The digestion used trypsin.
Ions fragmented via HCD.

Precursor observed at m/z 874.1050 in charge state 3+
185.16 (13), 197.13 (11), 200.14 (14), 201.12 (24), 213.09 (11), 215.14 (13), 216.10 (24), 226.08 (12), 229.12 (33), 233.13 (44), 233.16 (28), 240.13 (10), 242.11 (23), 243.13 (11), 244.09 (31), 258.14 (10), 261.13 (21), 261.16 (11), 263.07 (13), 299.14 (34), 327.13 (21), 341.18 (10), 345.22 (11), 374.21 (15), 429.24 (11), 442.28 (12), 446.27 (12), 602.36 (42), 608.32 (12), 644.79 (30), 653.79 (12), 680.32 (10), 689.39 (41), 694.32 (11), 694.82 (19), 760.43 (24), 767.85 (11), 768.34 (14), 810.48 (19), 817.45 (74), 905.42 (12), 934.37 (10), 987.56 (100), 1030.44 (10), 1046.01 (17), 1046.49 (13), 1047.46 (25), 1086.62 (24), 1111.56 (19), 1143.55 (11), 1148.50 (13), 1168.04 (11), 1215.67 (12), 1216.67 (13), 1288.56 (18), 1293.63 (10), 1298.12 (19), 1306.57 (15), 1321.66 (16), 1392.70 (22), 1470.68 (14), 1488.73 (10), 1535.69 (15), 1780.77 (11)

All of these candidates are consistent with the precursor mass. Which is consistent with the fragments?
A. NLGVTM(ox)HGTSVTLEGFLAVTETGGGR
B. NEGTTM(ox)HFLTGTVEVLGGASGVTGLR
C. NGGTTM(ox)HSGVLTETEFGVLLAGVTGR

Answer: B
Matched b and y ions by option: 1 for A, 16 for B and 0 for C.

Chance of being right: 98%
Identified fragments:
197.13 int(LT-H2O)
201.12 int(TV)
215.14 int(LT)
216.10 a2
226.08 b2-H2O
229.12 int(VE)
233.16 int(FL-CO)
240.13 int(GTV-H2O)
244.09 b2
258.14 int(GTV)
261.16 int(FL)
345.22 y3
429.24 y4-NH3
446.27 y4
602.36 y6
644.79 b12-H2O++
653.79 b12++
689.39 y7
694.32 b13-H2O++
760.43 y8
767.85 b14++
768.34 b14++ 13C
817.45 y9
934.37 b8
987.56 y11
1030.44 b9-NH3
1047.46 b9
1086.62 y12
1148.50 b10
1215.67 y13
1216.67 y13 13C
1288.56 b12-H2O
1306.57 b12
1470.68 b14-CH4SO